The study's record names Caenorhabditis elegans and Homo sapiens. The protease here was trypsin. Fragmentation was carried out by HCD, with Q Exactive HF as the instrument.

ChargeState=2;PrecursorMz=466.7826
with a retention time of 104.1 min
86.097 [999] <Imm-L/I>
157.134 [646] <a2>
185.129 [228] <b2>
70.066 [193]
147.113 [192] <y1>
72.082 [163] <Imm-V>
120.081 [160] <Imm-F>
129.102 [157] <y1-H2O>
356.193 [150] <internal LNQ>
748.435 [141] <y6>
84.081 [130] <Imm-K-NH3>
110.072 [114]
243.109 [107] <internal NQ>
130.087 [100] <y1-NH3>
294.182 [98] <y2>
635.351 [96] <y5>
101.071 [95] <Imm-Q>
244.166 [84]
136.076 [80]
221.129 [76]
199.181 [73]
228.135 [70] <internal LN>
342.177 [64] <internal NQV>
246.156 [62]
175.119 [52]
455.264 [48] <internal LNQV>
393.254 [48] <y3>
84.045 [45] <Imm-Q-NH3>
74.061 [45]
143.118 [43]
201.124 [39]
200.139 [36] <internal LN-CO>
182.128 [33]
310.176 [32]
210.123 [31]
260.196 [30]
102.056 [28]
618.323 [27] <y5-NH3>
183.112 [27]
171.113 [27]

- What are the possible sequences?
  ALLNQVFK
Confidence: very high, 99%

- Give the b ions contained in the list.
  b2.

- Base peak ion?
  The m/z 86.097 peak is Imm-L/I, meaning the immonium ion of leucine or isoleucine.

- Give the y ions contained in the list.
  y1, y2, y3, y5 and y6.

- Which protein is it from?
  Pleiotropic regulator 1 (plrg-1, G5EEL2, Caenorhabditis elegans), residues 31 to 38.